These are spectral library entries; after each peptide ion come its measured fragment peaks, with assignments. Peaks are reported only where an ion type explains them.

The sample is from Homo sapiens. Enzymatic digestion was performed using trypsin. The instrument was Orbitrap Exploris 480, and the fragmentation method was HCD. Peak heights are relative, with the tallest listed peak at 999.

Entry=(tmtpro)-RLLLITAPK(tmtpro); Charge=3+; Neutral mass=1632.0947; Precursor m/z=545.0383
peak|Peak m/z|RelativeIntensity|assignment
1|274.691|197|y2^2+
2|305.214|276|cleaved tag
3|451.319|635|y1
4|498.848|205|b6-18^2+
5|507.853|295|b6^2+
6|543.372|336|b7^2+
7|548.372|999|y2
8|670.458|440|b3-17
9|720.455|205|y4
10|783.540|327|b4-17
11|800.567|239|b4
12|1014.701|213|b6
13|1057.740|790|a7
14|1085.734|297|b7
$$$$
Match confidence: 99%

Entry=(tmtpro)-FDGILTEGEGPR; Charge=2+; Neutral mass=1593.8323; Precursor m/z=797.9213
peak|Peak m/z|RelativeIntensity|assignment
1|120.081|113|immonium F
2|175.119|117|y1
3|255.145|64|y2-17
4|305.214|234|cleaved tag
5|312.167|82|y3-17
6|329.193|290|y3
7|424.288|52|a1
8|452.282|103|b1
9|515.257|177|y5
10|567.309|295|b2
11|624.330|45|b3
12|709.416|42|a4
13|737.414|76|b4
14|850.496|50|b5
15|858.427|51|y8
16|1028.536|999|y10
17|1125.547|51|y11-18
18|1143.561|237|y11
$$$$
Match confidence: 99%

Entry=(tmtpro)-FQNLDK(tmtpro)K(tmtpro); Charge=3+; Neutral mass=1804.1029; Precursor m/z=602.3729
peak|Peak m/z|RelativeIntensity|assignment
1|305.214|823|cleaved tag
2|424.287|390|a1
3|442.313|551|y2^2+
4|451.319|758|y1
5|452.281|635|b1
6|580.339|359|b2
7|677.420|279|y6^2+
8|694.383|413|b3
9|807.466|310|b4
10|922.493|999|b5
$$$$
Match confidence: 99%